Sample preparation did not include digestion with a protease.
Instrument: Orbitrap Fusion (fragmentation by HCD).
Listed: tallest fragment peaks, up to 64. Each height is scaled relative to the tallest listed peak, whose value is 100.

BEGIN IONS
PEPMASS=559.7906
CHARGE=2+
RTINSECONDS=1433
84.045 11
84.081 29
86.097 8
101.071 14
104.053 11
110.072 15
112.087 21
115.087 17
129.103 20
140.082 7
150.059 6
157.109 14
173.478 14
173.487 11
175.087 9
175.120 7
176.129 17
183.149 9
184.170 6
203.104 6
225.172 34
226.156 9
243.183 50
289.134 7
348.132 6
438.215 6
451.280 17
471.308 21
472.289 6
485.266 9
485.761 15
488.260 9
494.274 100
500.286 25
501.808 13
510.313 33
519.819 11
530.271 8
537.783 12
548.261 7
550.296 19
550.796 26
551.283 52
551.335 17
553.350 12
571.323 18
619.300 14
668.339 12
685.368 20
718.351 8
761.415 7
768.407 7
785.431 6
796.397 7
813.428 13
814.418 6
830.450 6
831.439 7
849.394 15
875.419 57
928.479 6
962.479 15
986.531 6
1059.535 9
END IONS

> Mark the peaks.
{"y1 +M": 150.059, "y4 +NQR": 548.261, "y5 +A": 619.300, "y7 +TE": 849.394, "y8 +L": 962.479, "b4": 500.286, "b5 +A": 571.323, "b6 +N": 685.368, "b7 +Q": 813.428, "b8 2+ +R": 485.266, "y2-NH3": 289.134, "b6-NH3": 668.339, "b7-NH3": 796.397, "a4": 472.289, "a7": 785.431, "parent-NH3 2+": 551.283, "imm(E-H2O)": 84.045, "imm(L/I)": 86.097, "imm(Q)": 101.071, "imm(M)": 104.053, "imm(R-NH3)": 112.087}

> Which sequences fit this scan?
* RLTEANQRM, high, 99%

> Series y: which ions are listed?
y1, y4, y5, y7 and y8.

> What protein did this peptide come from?
Gem-associated protein 5 (GEMIN5, Q8TEQ6), residues 1437 to 1445.

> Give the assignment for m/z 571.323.
The m/z 571.323 peak is b5, meaning the first 5 residues (RLTEA), charge 1+.

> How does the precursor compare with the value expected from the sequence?
The theoretical m/z is 559.7904, which gives an error of +0.4 ppm.